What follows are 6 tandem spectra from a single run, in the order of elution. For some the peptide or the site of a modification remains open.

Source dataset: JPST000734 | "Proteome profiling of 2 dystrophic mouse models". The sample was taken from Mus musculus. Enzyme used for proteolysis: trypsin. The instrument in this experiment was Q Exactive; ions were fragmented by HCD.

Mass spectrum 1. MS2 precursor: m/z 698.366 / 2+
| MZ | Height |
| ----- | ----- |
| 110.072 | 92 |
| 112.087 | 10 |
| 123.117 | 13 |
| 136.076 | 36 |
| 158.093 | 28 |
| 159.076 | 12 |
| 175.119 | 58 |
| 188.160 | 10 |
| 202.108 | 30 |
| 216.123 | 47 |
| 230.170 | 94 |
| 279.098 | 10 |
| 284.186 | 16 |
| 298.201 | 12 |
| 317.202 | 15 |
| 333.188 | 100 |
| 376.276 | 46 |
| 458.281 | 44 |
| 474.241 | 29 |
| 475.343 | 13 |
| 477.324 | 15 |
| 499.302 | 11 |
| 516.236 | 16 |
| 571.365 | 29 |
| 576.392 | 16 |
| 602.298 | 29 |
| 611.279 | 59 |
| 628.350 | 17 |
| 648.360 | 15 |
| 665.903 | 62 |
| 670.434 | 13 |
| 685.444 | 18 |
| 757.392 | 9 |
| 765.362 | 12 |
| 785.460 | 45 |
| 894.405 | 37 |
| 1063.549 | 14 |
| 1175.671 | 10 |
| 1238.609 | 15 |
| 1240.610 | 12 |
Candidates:
* [+229.1629]-K[+100.0160]LVDYDSAR (probable)
Mods: a TMT 6/10/11-plex tag on the N-terminus and succinylation on K1
Assigned peaks: 112.087: imm. R-NH3, 136.076: imm. Y, 158.093: y_1-NH3, 175.119: y_1, 230.170: tag ion, 333.188: y_3, 458.281: b_1, 571.365: b_2, 611.279: y_5, 670.434: b_3, 785.460: b_4, 1063.549: b_6

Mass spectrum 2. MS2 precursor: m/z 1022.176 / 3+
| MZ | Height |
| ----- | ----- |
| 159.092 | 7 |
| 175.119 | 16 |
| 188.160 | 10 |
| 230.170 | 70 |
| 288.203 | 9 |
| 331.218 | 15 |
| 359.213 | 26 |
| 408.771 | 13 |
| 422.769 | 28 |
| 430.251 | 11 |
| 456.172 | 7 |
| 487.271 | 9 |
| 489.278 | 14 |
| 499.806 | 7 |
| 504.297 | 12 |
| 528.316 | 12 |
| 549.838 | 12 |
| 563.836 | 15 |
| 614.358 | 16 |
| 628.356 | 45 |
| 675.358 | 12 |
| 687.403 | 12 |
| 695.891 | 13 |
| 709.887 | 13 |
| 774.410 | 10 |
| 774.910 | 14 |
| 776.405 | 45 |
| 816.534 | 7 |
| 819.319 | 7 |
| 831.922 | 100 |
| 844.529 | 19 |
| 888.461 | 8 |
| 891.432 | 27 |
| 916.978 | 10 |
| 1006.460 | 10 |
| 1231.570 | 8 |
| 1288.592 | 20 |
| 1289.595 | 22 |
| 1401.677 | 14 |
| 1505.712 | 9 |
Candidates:
* [+229.1629]-EAGK[+229.1629]PGGAEYEDIGPQDDTWSNLR at M+1 (confident)
Mods: a TMT 6/10/11-plex tag on the N-terminus and a TMT 6/10/11-plex tag on K4
Protein: Immunoglobulin-like and fibronectin type III domain-containing protein 1 (Igfn1, Q3KNY0)
Assigned peaks: 159.092: imm. W, 175.119: y_1, 230.170: tag ion, 288.203: y_2, 331.218: a_1, 359.213: b_1, 422.769: b_4++, 430.251: b_2, 456.172: internal PQDD, 487.271: b_3, 489.278: y_4, 499.806: b_6++, 528.316: b_7++, 563.836: b_8++, 628.356: b_9++, 675.358: y_5, 709.887: b_10++, 774.410: b_11++, 774.910: b_11++ isotope, 776.405: y_6, 816.534: a_4, 831.922: b_12++, 844.529: b_4, 888.461: b_13++, 891.432: y_7, 916.978: b_14++, 1006.460: y_8, 1231.570: y_10, 1288.592: y_11, 1289.595: y_11 isotope, 1401.677: y_12

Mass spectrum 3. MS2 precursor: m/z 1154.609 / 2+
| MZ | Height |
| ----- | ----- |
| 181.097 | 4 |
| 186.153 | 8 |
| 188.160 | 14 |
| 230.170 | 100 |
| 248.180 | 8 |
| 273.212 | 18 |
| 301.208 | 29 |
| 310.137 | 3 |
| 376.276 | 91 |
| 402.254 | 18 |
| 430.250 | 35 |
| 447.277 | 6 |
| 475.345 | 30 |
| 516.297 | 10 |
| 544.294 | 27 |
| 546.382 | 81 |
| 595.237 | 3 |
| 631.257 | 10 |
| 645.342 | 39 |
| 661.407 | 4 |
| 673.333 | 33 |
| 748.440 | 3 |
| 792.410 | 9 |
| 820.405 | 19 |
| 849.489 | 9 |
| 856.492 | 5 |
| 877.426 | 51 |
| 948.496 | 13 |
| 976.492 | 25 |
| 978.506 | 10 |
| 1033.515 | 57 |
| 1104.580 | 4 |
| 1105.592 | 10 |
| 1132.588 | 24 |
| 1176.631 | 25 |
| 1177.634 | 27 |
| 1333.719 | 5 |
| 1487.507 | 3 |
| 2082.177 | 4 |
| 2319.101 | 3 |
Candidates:
* [+229.1629]-AENEFGVGVPTETSDAVK[+229.1629] (confident)
Mods: a TMT 6/10/11-plex tag on the N-terminus and a TMT 6/10/11-plex tag on K18
Protein: Titin (Ttn, A2ASS6)
Assigned peaks: 230.170: tag ion, 273.212: a_1, 301.208: b_1, 376.276: y_1, 402.254: a_2, 430.250: b_2, 475.345: y_2, 516.297: a_3, 544.294: b_3, 546.382: y_3, 631.257: internal PTETSD, 645.342: a_4, 661.407: y_4, 673.333: b_4, 748.440: y_5, 792.410: a_5, 820.405: b_5, 849.489: y_6, 877.426: b_6, 948.496: a_7, 976.492: b_7, 1033.515: b_8, 1132.588: b_9, 1176.631: y_9, 1177.634: y_9 isotope

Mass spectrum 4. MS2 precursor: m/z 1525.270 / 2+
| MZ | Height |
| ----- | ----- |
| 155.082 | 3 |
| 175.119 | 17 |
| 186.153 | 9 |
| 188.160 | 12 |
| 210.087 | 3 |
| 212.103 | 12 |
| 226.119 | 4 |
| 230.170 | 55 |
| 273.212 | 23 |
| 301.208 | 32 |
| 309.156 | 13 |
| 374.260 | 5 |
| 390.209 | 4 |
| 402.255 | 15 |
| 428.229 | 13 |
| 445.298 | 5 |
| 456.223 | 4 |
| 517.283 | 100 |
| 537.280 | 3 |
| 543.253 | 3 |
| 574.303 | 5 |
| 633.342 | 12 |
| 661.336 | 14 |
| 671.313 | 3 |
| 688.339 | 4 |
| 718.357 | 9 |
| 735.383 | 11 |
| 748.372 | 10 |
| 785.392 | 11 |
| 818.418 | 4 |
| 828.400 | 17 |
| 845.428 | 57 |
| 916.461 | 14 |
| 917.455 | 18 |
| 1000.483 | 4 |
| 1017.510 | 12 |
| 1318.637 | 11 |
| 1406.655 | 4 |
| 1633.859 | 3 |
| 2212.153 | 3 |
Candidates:
* [+229.1629]-ATN[+0.9840]GSGQATSTAELLVTAETAPPNFSQR (confident)
Mods: a TMT 6/10/11-plex tag on the N-terminus and deamidation on N3
Protein: Titin (Ttn, A2ASS6)
Assigned peaks: 175.119: y_1, 212.103: internal PN, 230.170: tag ion, 273.212: a_1, 301.208: b_1, 309.156: internal PPN, 374.260: a_2, 390.209: y_3, 402.255: b_2, 456.223: internal PPNF, 517.283: b_3, 537.280: y_4, 543.253: internal PPNFS, 574.303: b_4, 633.342: a_5, 661.336: b_5, 671.313: internal PPNFSQ, 718.357: b_6, 748.372: y_6, 828.400: b_7-H2O, 845.428: y_7, 916.461: y_8, 917.455: b_8, 1000.483: b_9-H2O, 1017.510: y_9, 1318.637: y_12, 1406.655: b_13

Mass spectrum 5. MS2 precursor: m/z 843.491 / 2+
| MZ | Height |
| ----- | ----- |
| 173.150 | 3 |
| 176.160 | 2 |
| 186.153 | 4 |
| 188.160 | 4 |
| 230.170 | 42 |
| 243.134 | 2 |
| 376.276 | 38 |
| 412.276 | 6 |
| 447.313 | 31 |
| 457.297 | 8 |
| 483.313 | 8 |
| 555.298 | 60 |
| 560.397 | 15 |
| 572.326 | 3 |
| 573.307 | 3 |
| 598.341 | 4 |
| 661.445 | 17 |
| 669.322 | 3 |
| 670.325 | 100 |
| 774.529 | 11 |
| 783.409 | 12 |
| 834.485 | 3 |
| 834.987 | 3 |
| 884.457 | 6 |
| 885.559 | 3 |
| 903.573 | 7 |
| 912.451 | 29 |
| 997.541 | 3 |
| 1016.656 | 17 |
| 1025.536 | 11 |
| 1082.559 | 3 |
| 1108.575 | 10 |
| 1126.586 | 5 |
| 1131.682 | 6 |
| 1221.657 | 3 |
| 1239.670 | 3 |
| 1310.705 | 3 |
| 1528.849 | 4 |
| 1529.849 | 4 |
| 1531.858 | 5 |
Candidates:
* [+229.1629]-DID[-18.0106]DLELTLAK[+229.1629] (possible)
* [+229.1629]-D[-18.0106]IDDLELTLAK[+229.1629] (possible)
Same sequence; the site is what is uncertain.
Assigned peaks, assuming the first: 230.170: tag ion, 243.134: internal LE, 376.276: y_1, 447.313: y_2, 555.298: b_3, 560.397: y_3, 661.445: y_4, 670.325: b_4, 774.529: y_5, 783.409: b_5, 834.485: precursor-H2O++, 834.987: precursor-H2O++ isotope, 884.457: a_6, 885.559: y_6-H2O, 903.573: y_6, 912.451: b_6, 997.541: a_7, 1016.656: y_7, 1025.536: b_7, 1108.575: b_8-H2O, 1126.586: b_8, 1131.682: y_8, 1221.657: b_9-H2O, 1239.670: b_9, 1310.705: b_10

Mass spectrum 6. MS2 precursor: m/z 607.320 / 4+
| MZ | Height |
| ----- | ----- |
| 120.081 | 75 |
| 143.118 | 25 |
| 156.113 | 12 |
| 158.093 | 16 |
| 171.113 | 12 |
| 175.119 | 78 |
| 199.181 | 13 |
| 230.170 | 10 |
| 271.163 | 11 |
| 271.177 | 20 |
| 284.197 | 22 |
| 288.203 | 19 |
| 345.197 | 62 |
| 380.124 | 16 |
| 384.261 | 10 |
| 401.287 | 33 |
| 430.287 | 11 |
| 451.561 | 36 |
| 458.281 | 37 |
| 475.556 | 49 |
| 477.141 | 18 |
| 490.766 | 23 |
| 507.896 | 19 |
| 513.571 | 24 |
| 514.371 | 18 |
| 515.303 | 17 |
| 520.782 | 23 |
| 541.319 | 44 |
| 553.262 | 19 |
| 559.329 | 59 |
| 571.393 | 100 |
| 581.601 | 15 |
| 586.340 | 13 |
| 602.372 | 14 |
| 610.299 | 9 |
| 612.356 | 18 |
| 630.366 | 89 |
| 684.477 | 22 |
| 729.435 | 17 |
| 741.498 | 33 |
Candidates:
* [+229.1629]-DLTAVSNNAGVDNFGLGLLLR with a calcium ion in place of two protons (+37.947 Da) (unlocalised) (probable)
Protein: Succinyl-CoA:3-ketoacid coenzyme A transferase 1, mitochondrial (Oxct1, Q9D0K2)
Assigned peaks: 120.081: imm. F, 143.118: internal AV-CO, 158.093: y_1-NH3, 171.113: internal AV, 175.119: y_1, 230.170: tag ion, 271.177: y_2-NH3, 284.197: internal LGL, 288.203: y_2, 345.197: b_1, 384.261: y_3-NH3, 401.287: y_3, 430.287: a_2, 458.281: b_2, 514.371: y_4, 541.319: b_3-H2O, 559.329: b_3, 571.393: y_5, 602.372: a_4, 612.356: b_4-H2O, 630.366: b_4, 684.477: y_6, 729.435: b_5, 741.498: y_7